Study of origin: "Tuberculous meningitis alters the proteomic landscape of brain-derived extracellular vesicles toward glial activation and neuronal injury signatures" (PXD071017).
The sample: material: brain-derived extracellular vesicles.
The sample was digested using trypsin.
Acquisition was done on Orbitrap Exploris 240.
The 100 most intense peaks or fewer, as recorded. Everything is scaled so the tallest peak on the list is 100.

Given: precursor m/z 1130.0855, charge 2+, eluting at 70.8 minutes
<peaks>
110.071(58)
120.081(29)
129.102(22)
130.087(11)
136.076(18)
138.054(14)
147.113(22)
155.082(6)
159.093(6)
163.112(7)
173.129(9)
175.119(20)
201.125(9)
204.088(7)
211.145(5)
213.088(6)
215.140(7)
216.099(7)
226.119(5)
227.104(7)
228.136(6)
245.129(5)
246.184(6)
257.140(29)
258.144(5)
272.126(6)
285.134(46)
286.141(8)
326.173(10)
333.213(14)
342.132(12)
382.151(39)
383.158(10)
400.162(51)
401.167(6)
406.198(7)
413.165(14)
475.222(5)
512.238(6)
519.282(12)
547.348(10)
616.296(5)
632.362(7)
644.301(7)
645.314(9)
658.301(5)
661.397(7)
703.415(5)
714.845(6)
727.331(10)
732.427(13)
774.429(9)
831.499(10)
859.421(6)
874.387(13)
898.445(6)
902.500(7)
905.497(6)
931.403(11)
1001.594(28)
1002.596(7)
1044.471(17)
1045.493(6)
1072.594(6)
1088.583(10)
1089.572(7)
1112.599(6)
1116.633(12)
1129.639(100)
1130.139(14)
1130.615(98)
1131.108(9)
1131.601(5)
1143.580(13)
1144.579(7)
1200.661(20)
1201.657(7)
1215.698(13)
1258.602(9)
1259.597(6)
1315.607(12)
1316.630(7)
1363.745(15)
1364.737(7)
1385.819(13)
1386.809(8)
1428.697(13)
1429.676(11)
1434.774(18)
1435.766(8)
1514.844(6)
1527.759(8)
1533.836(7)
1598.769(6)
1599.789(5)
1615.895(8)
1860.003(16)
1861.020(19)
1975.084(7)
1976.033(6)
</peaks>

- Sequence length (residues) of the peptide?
  21 residues long.

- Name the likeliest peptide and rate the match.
  HFDPFTEGIVDGIVANTLSVK
Assignment confidence: confident, 99%
Runners-up: nothing close

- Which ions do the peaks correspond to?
  immonium H = 110.07 | b3 = 400.16 | b2 = 285.13 | b3-18 = 382.15 | immonium F = 120.08 | a2 = 257.14 | y10 = 1001.59 | y1-18 = 129.10 | y1 = 147.11 | y18 iso1 = 1861.02 | b9 = 1044.47 | y18 = 1860.00 | y3 = 333.21 | y12 = 1215.70 | b13 = 1428.70 | y7 = 732.43 | y14 = 1385.82 | b7 = 874.39 | b12 = 1315.61 | y11 = 1116.63 | b8 = 931.40 | y1-17 = 130.09 | b6-18 = 727.33 | b3-18 iso1 = 383.16 | y8 = 831.50 | y5 = 547.35 | b11 = 1258.60 | DGI internal = 286.14 | y16 = 1615.90 | b14 = 1527.76 | y6 = 661.40 | y10 iso1 = 1002.60 | NT internal = 216.10 | TL internal = 215.14 | y15 = 1514.84 | b3 iso1 = 401.17 | y2 = 246.18 | b15 = 1598.77 | b13^2 = 714.85 | DP internal = 213.09 | VDG internal = 272.13 | b17-18^2 = 898.45 | PFTE internal = 475.22 | b12^2 = 658.30 | a2 iso1 = 258.14 | PF internal = 245.13
Probably mixed in: SINPDEAVAYGAAVQAAILSGDK (2+, m/z 1130.58): b2 = 201.13 | y5 = 519.28 | y6 = 632.36 | y9 = 902.50 | y13 = 1200.66 | b13 = 1259.60 | y16 = 1533.84